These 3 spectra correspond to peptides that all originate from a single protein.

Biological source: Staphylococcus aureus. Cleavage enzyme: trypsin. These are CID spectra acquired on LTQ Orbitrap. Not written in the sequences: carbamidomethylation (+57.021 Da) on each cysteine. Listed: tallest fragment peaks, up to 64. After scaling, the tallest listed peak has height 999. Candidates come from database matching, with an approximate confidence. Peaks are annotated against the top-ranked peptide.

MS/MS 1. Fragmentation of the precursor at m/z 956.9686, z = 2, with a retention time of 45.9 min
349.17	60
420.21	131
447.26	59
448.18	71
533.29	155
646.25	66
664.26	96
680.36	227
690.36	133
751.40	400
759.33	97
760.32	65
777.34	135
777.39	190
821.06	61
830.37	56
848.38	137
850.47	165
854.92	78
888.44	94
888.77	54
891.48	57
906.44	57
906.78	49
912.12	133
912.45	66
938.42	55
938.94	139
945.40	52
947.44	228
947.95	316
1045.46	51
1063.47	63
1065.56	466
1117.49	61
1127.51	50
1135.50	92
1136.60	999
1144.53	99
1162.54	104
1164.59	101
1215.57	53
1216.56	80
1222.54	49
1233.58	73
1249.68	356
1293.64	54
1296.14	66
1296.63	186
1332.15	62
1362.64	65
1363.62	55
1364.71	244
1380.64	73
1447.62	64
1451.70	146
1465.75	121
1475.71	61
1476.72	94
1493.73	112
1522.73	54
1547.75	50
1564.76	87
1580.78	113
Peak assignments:
mz,ion
1136.60,y11
1065.56,y10
751.40,y7
1249.68,y12
947.95,parent-H2O++
1364.71,y13
680.36,y6
850.47,y8
533.29,y5
848.38,b8
777.34,b7
420.21,y4
1465.75,y14
1580.78,y15
1493.73,b14
1162.54,b11
1144.53,b11-H2O
759.33,b7-H2O
664.26,b6
1476.72,b14-H2O M+1
1564.76,b15
854.92,y16++
1380.64,b13
1233.58,b12
448.18,b4
646.25,b6-H2O
760.32,b7-NH3
1362.64,b13-H2O
1063.47,b10
1475.71,b14-H2O
349.17,y3
830.37,b8-H2O
1363.62,b13-NH3
1215.57,b12-H2O
945.40,b9-NH3
1045.46,b10-H2O
1547.75,b15-NH3
Match: FGQDTDIANTVAFLASDK
Certainty: very high

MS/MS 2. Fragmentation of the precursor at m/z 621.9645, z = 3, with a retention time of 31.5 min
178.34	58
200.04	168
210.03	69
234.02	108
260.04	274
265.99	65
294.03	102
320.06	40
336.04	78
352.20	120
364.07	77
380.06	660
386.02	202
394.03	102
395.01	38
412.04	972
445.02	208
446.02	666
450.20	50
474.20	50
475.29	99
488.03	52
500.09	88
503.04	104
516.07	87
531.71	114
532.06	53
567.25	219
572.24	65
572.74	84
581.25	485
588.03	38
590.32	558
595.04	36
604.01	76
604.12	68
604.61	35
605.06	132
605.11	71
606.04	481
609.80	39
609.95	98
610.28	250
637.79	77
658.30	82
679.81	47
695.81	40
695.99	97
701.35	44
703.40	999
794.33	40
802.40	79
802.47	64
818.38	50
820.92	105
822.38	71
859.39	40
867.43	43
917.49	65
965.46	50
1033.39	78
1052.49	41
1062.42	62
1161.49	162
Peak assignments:
mz,ion
703.40,y6
590.32,y5
581.25,b9++
1161.49,b9
352.20,y6++
531.71,b8++
475.29,y4
572.74,b9-NH3++
637.79,b10++
917.49,y8
572.24,b9-H2O++
802.47,y7
1062.42,b8
474.20,b7++
859.39,b14++
794.33,b13-NH3++
609.80,y10++
Match: MKEQEWDDVIDTNLK
Certainty: very high

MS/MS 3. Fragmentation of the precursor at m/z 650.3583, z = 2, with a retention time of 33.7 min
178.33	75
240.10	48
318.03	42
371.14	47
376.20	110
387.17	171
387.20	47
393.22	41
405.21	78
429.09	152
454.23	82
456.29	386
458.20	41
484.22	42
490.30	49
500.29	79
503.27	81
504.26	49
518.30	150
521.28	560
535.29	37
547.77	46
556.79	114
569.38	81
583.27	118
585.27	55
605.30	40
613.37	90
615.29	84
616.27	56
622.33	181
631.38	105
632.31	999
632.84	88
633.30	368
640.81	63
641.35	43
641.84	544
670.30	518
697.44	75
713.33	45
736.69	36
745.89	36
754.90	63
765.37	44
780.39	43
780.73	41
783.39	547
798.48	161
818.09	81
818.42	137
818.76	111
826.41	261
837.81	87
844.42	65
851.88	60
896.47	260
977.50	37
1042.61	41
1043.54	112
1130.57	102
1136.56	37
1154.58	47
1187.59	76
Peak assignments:
mz,ion
456.29,y4
826.41,b7-H2O
798.48,y7
569.38,y5
697.44,y6
844.42,b7
585.27,b5-H2O
240.10,b2-H2O
371.14,b3-H2O
713.33,b6-H2O
641.35,parent-H2O++
484.22,b4-H2O
1042.61,y9
Match: EQMLTQIPLAR
Certainty: very high

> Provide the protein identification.
3-oxoacyl-[acyl-carrier-protein] reductase FabG (fabG, P0A0H9).

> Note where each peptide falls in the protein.
MKEQEWDDVIDTNLK (101-115), EQMLTQIPLAR (201-211), FGQDTDIANTVAFLASDK (212-229).

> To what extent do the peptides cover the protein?
In residues: 44 of 246, or 18%.